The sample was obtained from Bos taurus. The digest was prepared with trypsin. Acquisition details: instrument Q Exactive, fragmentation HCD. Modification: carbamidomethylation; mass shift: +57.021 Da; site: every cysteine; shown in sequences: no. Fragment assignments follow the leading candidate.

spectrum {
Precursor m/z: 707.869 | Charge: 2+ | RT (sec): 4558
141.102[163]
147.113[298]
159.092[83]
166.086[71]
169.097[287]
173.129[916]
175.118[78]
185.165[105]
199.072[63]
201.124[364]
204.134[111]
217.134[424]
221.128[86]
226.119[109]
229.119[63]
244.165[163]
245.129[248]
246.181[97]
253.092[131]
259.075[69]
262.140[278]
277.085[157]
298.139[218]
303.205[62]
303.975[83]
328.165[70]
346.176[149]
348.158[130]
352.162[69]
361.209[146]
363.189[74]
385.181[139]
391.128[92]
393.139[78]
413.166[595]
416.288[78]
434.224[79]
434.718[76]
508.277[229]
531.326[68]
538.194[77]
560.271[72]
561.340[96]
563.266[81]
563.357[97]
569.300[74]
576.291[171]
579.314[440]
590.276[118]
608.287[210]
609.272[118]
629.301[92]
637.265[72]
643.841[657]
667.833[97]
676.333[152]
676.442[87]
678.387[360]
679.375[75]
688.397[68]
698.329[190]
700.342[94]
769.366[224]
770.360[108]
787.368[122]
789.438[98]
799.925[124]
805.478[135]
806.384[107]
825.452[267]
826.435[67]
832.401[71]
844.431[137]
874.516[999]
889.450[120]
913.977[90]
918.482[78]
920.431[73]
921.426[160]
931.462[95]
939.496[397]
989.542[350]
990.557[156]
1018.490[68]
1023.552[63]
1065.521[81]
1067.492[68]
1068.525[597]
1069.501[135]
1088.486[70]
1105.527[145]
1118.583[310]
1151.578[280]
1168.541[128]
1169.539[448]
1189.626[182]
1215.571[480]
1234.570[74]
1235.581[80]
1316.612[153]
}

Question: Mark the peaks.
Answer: 175.118 (y1), 531.326 (y5), 874.516 (y8), 989.542 (y9), 1118.583 (y10), 1189.626 (y11), 643.841 (y12^2), 226.119 (b3), 1151.578 (b12-18)

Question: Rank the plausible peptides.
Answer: GAPAEDPVFTALAR
Reliability: firm, 99%
Other contenders: nothing close
Apparently also in the isolation window: TVM[Oxidation]ENFVAFVDK, charge 2, m/z 708.35; its peaks: 147.113 (y1), 201.124 (b2), 262.140 (y2), 348.158 (b3), 361.209 (y3), 508.277 (y4), 579.314 (y5), 678.387 (y6), 825.452 (y7), 939.496 (y8), 1215.571 (y10)